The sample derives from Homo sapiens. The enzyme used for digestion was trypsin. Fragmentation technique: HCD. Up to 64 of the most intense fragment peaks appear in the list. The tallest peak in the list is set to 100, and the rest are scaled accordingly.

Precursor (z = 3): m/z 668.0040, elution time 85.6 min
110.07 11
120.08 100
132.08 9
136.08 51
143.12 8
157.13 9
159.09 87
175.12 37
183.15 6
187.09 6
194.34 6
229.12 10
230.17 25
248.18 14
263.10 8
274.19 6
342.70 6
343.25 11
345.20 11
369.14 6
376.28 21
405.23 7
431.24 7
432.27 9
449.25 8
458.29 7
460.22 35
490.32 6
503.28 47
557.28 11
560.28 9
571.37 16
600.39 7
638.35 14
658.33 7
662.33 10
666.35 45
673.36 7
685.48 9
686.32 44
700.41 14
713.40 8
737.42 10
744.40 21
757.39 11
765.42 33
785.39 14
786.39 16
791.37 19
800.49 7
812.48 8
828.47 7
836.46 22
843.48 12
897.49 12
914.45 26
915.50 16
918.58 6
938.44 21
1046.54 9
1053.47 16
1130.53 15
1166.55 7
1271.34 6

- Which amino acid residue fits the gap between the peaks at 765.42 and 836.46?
  The separation is 71.04, consistent with alanine (A) at residue mass 71.04.

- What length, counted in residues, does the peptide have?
  Residue count: 14.

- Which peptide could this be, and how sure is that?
  [+229.1629]-LC[+57.0215]YVALDFEQEMVR
Confidence: 99%

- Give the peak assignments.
  120.08 -> imm. F, 136.08 -> imm. Y, 503.28 -> b2, 666.35 -> b3, 175.12 -> y1, 765.42 -> b4, 230.17 -> cleaved tag, 836.46 -> b5, 938.44 -> y7, 791.37 -> y6, 1053.47 -> y8, 638.35 -> a3, 343.25 -> b1, 662.33 -> y5, 737.42 -> a4, 229.12 -> int. LD, 263.10 -> int. DF, 405.23 -> y3, 1166.55 -> y9, 274.19 -> y2